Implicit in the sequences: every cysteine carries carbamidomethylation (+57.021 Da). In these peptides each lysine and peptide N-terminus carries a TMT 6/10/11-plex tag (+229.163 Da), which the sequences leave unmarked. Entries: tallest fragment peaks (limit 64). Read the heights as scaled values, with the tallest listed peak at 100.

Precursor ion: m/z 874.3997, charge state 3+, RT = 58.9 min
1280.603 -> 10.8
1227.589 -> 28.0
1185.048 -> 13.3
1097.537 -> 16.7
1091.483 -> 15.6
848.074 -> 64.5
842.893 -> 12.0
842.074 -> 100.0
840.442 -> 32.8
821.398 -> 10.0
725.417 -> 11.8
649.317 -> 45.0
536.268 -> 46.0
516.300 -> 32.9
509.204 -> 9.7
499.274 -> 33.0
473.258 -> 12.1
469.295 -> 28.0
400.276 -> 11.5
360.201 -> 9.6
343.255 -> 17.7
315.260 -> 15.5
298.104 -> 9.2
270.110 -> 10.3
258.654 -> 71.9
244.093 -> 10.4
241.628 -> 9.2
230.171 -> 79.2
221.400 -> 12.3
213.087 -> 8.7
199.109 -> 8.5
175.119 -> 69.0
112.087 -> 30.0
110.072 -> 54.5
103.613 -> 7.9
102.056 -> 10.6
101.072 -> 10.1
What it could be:
* LGS[Phospho]QQDQEEPEGQGPTDQGRR, secure, 99%
Chemical formula: C99[13C]4H167N33[15N]O44P; Theoretical neutral mass: 2620.1718 Da; Bond coverage: 6 of 20; Protein match: Capping protein, Arp2/3 and myosin-I linker protein 3 (Carmil3, Q3UFQ8); Residues whose order the peaks leave open: S3-E9, P10-E11, G12-D17, Q18-R20
Ion assignments:
101.072	imm(Q)
102.056	imm(E)
112.087	imm(R-NH3)
175.119	y1
199.109	int. PT
230.171	intact tag
244.093	int. QD
258.654	y4²⁺
315.260	a1
343.255	b1
400.276	b2
469.295	b3-H3PO4
499.274	y4-NH3
516.300	y4
536.268	y10²⁺
649.317	y12²⁺
725.417	b5-H3PO4
840.442	b6-H3PO4
1097.537	b8-H3PO4
1280.603	y12-NH3

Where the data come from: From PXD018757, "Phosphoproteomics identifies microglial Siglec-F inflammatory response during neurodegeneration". Sample organism: Mus musculus. Recorded for this sample: method: TMT labelled, phosphopeptide enrichment, LC-MS/MS. The digest was prepared with trypsin. Fragmentation mode: HCD.